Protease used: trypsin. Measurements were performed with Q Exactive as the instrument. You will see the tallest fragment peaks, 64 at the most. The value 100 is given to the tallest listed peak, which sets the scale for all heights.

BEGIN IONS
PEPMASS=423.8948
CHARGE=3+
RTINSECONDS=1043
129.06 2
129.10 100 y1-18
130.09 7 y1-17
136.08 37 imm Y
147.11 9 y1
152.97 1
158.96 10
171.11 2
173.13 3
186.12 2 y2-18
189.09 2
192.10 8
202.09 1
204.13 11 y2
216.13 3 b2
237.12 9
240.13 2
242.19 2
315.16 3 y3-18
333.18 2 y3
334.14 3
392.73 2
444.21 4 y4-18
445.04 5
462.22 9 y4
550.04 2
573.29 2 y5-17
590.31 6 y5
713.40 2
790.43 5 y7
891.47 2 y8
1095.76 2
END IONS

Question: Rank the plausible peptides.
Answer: SKYTSIKEEGK [near certain]

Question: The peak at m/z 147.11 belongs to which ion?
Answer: Peak m/z 147.11 -> y1: the last residue (K), charge 1+.

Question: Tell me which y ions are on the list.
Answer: y1, y2, y3, y4, y5, y7 and y8.

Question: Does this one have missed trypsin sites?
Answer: 2, C-terminal to K2 and K7.

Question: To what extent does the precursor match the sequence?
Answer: The mass error is +1.1 ppm, as the calculated m/z is 423.8944.